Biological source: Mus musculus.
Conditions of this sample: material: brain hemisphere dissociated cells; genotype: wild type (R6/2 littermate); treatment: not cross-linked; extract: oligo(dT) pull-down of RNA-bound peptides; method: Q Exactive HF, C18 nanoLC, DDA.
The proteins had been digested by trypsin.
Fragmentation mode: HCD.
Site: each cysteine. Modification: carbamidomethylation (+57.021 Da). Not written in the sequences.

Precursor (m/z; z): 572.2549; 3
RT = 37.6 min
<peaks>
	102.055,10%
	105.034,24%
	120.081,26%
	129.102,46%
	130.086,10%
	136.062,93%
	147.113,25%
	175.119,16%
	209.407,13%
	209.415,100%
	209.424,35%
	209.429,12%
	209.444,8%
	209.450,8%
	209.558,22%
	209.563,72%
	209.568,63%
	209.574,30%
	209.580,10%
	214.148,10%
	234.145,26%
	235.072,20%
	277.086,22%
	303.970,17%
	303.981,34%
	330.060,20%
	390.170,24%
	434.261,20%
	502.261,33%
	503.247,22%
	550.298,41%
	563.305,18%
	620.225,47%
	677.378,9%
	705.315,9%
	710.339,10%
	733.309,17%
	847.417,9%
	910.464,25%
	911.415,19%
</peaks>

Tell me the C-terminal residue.
Lysine (K)

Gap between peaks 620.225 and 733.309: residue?
The match is leucine or isoleucine (L/I): gap 113.084, residue mass 113.084.

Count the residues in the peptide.
It contains 15 residues.

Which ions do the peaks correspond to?
mz,ion
102.055,imm. E
129.102,y1-H2O
130.086,y1-NH3
147.113,y1
234.145,y2
277.086,b2
390.170,b3
434.261,y4
563.305,y5
620.225,b5
705.315,a6
710.339,y6
733.309,b6
847.417,y8-CH4SO
911.415,y8

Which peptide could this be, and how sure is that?
- M(+15.99)EIDDLASNM(+15.99)ETVSK: 99%

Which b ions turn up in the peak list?
b2, b3, b5 and b6.

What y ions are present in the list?
y1, y2, y4, y5, y6 and y8.

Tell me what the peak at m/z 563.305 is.
The m/z 563.305 peak is y5, meaning the last 5 residues (ETVSK), charge 1+.

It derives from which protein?
Myosin-4 (Myh4, Q5SX39), residues 1230 to 1244.